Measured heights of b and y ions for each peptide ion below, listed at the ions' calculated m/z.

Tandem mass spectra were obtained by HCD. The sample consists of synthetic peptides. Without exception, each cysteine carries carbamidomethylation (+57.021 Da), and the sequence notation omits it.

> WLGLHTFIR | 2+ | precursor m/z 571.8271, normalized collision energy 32
956.57:0.190 y_8+;
843.48:1.000 y_7+;
786.46:0.080 y_6+;
673.38:0.360 y_5+;
607.34:0.030 b_5+;
536.32:0.250 y_4+;
478.79:0.280 y_8++;
470.28:0.020 b_4+;
435.27:0.070 y_3+;
422.25:0.280 y_7++;
393.73:0.030 y_6++;
357.19:0.170 b_3+;
337.19:0.160 y_5++;
300.17:0.130 b_2+;
288.20:0.030 y_2+;
175.12:0.180 y_1+

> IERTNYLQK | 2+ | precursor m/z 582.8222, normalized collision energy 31
1051.55:0.030 y_8+;
1018.53:0.500 b_8+;
890.47:1.000 b_7+;
777.39:0.840 b_6+;
766.41:0.030 y_6+;
614.33:0.210 b_5+;
551.32:0.030 y_4+;
526.28:0.030 y_8++;
509.77:0.030 b_8++;
461.76:0.100 y_7++;
445.74:0.030 b_7++;
399.24:0.070 b_3+;
389.20:0.130 b_6++;
388.26:0.070 y_3+;
275.17:0.220 y_2+;
243.13:0.060 b_2+;
147.11:0.350 y_1+

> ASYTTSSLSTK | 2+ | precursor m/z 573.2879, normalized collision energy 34
1074.53:0.060 y_10+;
987.50:0.250 y_9+;
824.44:1.000 y_8+;
723.39:0.870 y_7+;
622.34:0.480 y_6+;
535.31:0.180 y_5+;
448.28:0.100 y_4+;
423.19:0.050 b_4+;
335.19:0.320 y_3+;
322.14:0.030 b_3+;
248.16:0.110 y_2+;
159.08:0.180 b_2+;
147.11:0.080 y_1+

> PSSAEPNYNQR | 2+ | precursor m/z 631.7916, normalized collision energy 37
1165.52:0.340 y_10+;
1078.49:0.260 y_9+;
991.46:0.110 y_8+;
920.42:0.150 y_7+;
791.38:1.000 y_6+;
694.33:0.050 y_5+;
580.28:0.070 y_4+;
472.20:0.060 b_5+;
417.22:0.040 y_3+;
396.19:0.050 y_6++;
343.16:0.060 b_4+;
303.18:0.040 y_2+;
272.12:0.080 b_3+;
185.09:0.130 b_2+;
175.12:0.050 y_1+

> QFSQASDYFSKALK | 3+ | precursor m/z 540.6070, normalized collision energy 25
1129.59:0.040 y_10+;
1058.55:0.040 y_9+;
971.52:0.050 y_8+;
856.49:0.080 y_7+;
764.32:0.040 b_7+;
746.38:0.100 y_13++;
737.35:0.020 b_13++;
693.43:0.190 y_6+;
672.84:0.660 y_12++;
629.33:0.180 y_11++;
565.30:1.000 y_10++;
562.26:0.020 b_5+;
546.36:0.200 y_5+;
529.78:0.570 y_9++;
491.22:0.030 b_4+;
486.26:0.100 y_8++;
459.33:0.020 y_4+;
428.75:0.260 y_7++;
363.17:0.080 b_3+;
347.22:0.070 y_6++;
331.23:0.040 y_3+;
276.13:0.090 b_2+;
273.68:0.020 y_5++;
260.20:0.030 y_2+;
147.11:0.110 y_1+

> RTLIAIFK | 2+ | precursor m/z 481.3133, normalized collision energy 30
815.51:0.430 b_7+;
668.45:1.000 b_6+;
555.36:0.710 b_5+;
484.32:0.160 b_4+;
478.30:0.090 y_4+;
407.27:0.060 y_3+;
371.24:0.040 b_3+;
294.18:0.710 y_2+;
278.18:0.060 b_5++;
147.11:0.740 y_1+